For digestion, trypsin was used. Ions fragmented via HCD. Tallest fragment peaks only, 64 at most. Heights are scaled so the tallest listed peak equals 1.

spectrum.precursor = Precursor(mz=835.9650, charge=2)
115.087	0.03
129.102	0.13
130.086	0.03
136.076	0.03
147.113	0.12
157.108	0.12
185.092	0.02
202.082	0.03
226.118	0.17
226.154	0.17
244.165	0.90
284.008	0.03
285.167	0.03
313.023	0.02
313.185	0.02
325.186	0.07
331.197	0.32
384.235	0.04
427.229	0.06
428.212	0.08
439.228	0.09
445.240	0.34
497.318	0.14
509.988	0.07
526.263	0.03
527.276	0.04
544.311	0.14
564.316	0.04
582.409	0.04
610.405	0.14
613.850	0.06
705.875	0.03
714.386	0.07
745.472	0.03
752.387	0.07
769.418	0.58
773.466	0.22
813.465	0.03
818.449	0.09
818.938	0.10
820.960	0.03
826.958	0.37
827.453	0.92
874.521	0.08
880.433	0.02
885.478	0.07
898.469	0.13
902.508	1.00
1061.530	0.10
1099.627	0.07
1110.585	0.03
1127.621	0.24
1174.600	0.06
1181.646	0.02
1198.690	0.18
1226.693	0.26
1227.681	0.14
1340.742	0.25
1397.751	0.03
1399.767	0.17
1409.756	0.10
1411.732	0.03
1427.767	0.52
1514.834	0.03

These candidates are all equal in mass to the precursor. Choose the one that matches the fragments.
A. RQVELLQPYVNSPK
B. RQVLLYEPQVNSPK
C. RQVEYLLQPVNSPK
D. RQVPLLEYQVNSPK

B
Per candidate, the matched b and y ions number 15 for A, 23 for B, 17 for C and 15 for D.

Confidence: 0.99
Identified fragments:
147.11 y1
244.17 y2
331.20 y3
445.24 y4
544.31 y5
769.42 y7
898.47 y8
1061.53 y9
1174.60 y10
1514.83 y13
285.17 b2
384.24 b3
497.32 b4
610.41 b5
773.47 b6
902.51 b7
1127.62 b9
564.32 b9++
1226.69 b10
613.85 b10++
1340.74 b11
1427.77 b12
714.39 b12++
129.10 y1-H2O
130.09 y1-NH3
226.15 y2-H2O
313.19 y3-H2O
427.23 y4-H2O
428.21 y4-NH3
527.28 y5-NH3
752.39 y7-NH3
885.48 b7-NH3
1110.59 b9-NH3
1409.76 b12-H2O
705.88 b12-NH3++
582.41 a5
745.47 a6
874.52 a7
1099.63 a9
1198.69 a10
1399.77 a12
826.96 parent-H2O++
827.45 parent-NH3++
185.09 int(SP)
202.08 int(NS)
226.12 int(PQ)
325.19 int(PQV)
439.23 int(PQVN)
526.26 int(PQVNS)
136.08 Y immonium